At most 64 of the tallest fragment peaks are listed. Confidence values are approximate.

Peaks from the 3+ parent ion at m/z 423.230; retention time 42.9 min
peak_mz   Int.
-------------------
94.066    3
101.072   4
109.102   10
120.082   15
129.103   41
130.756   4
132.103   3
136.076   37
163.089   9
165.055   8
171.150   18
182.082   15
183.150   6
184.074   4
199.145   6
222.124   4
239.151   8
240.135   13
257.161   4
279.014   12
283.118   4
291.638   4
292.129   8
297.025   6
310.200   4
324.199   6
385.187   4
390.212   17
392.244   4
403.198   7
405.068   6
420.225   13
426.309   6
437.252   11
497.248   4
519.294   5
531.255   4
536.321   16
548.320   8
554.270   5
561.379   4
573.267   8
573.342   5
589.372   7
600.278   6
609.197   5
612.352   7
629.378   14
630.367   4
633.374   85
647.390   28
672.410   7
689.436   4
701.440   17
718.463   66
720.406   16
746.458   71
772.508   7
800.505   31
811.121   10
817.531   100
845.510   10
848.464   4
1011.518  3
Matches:
1. QKYQSPVRVY 99%
Mods: none; Calculated mass: 1266.6721 Da; Share of listed intensity explained: 27%; Bonds covered: 7 of 9; Protein's organism: Homo sapiens; Precursor neutral mass: 1266.668 Da; Order not fixed by the main ion series: Q1-K2, R8-V9
Fragment assignments: 633.374 y5 | 136.076 Y immonium | 720.406 y6 | 536.321 y4 | 182.082 y1 | 420.225 b3 | 240.135 b2-NH3 | 437.252 y3 | 239.151 b2-H2O | 403.198 b3-NH3 | 519.294 y4-NH3 | 101.072 a1 | 257.161 b2 | 531.255 b4-NH3 | 848.464 y7

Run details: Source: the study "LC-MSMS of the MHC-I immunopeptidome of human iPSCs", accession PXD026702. Sample origin: Homo sapiens. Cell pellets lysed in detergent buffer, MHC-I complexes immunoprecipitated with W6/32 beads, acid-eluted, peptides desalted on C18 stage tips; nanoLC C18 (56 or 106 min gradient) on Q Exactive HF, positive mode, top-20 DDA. The workflow contained no protease digestion step. Instrument = Q Exactive HF.